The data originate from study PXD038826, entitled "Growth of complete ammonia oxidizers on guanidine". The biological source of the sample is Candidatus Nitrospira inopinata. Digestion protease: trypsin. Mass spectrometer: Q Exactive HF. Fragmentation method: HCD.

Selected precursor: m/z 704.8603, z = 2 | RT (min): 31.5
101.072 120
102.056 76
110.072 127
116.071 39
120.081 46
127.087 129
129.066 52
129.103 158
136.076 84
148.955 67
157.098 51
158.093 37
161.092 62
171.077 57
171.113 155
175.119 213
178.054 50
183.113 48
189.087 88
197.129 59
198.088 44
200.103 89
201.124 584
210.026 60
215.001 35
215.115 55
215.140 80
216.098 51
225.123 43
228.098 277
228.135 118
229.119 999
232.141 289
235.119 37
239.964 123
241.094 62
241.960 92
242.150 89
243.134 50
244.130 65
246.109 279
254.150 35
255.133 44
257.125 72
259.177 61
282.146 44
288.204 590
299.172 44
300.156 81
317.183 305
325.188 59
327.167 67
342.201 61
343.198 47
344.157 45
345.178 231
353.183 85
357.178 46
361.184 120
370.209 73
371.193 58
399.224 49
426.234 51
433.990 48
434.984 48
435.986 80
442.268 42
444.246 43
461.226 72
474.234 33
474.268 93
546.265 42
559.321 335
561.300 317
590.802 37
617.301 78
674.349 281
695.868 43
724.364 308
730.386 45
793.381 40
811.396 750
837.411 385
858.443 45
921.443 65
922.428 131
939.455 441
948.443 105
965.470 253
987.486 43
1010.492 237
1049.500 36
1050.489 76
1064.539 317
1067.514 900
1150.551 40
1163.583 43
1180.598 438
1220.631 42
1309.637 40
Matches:
#1 VELGAQSYSLEGR (confidence 99%)
PTMs: none; Precursor error: +4.7 ppm; Intensity explained: 55%; Cleavages seen: 12 of 12; Taxon: Candidatus Nitrospira; Precursor neutral mass: 1407.706 Da
Explained peaks:
101.072: imm Q
102.056: imm E
129.066: GA internal
136.076: imm Y
158.093: y1-NH3
171.113: LG internal
175.119: y1
198.088: QS-H2O internal
200.103: AQ internal
201.124: a2
215.115: y2-NH3
215.140: EL-CO internal
216.098: QS internal
225.123: EL-H2O internal
229.119: b2
232.141: y2
242.150: LGA internal
243.134: EL internal
257.125: GAQ internal
282.146: ELG-H2O internal
300.156: ELG internal
342.201: b3
344.157: y3-NH3
361.184: y3
370.209: LGAQ internal
371.193: ELGA internal
399.224: b4
461.226: y8-H2O(2+)
474.268: y4
561.300: y5
590.802: y11(2+)
724.364: y6
793.381: y7-H2O
811.396: y7
921.443: y8-H2O
922.428: y8-NH3
939.455: y8
1010.492: y9
1049.500: y10-H2O
1050.489: y10-NH3
1067.514: y10
1180.598: y11
1309.637: y12